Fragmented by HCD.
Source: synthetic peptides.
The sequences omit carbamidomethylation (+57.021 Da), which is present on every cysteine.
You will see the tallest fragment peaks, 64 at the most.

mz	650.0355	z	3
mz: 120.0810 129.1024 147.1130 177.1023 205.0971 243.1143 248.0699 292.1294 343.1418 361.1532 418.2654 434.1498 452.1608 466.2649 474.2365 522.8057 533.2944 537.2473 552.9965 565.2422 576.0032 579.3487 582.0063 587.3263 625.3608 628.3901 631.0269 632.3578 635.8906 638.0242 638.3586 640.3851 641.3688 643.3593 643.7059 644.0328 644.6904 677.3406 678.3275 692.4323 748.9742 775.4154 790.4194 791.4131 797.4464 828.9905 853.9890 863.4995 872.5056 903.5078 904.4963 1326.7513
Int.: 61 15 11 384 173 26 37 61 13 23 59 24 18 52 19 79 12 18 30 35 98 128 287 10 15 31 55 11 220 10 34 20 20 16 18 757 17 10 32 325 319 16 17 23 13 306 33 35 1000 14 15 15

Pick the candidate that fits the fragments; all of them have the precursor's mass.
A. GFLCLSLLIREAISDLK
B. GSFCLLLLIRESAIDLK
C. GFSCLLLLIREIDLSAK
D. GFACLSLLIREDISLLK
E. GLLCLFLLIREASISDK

The answer is C. The b and y ions that match come to 11 for A, 15 for B, 19 for C, 3 for D and 1 for E.

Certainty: almost certain
Peak assignments: y(1)+ = 147.1130; y(4)+ = 418.2654; y(5)+ = 533.2944; y(7)+ = 775.4154; y(8)++ = 466.2649; y(9)++ = 522.8057; y(10)++ = 579.3487; y(11)++ = 635.8906; y(12)++ = 692.4323; y(13)++ = 748.9742; y(14)++ = 828.9905; y(14)+++ = 552.9965; y(15)++ = 872.5056; y(15)+++ = 582.0063; y(16)+++ = 631.0269; b(2)+ = 205.0971; b(3)+ = 292.1294; b(4)+ = 452.1608; b(5)+ = 565.2422; b(6)+ = 678.3275; b(7)+ = 791.4131; b(8)+ = 904.4963; y(1)-H2O+ = 129.1024; y(15)-H2O++ = 863.4995; b(4)-H2O+ = 434.1498; a(2)+ = 177.1023; a(5)+ = 537.2473; p-H2O+++ = 644.0328; internal-SC = 248.0699; internal-SCL-H2O = 343.1418; internal-SCL = 361.1532; internal-SCLL = 474.2365; imm. F = 120.0810